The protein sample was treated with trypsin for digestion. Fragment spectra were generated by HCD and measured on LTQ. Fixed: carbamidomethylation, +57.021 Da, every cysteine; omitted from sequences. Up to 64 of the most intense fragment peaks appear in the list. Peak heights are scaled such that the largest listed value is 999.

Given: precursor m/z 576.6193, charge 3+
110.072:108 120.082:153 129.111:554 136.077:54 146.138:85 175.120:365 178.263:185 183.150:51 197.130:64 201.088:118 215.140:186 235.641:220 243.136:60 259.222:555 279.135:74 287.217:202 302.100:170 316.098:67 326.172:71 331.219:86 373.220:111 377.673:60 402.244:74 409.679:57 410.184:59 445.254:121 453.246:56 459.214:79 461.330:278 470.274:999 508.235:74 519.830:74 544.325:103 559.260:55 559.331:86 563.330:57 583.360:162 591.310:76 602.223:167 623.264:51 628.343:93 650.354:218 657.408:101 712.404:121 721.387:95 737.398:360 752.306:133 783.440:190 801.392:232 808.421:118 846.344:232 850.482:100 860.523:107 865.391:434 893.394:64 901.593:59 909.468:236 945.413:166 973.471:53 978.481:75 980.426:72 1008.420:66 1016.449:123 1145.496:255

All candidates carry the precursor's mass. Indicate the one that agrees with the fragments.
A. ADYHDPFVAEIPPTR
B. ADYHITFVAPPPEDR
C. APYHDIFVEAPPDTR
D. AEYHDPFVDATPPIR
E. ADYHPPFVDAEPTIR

A.

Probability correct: 99%
Fragment matches: [(175.120, "y1"), (373.220, "y3"), (470.274, "y4"), (235.641, "y4++"), (583.360, "y5"), (712.404, "y6"), (783.440, "y7"), (602.223, "b5"), (846.344, "b7"), (945.413, "b8"), (1016.449, "b9"), (1145.496, "b10"), (453.246, "y4-NH3"), (110.072, "immonium H"), (120.082, "immonium F"), (136.077, "immonium Y")]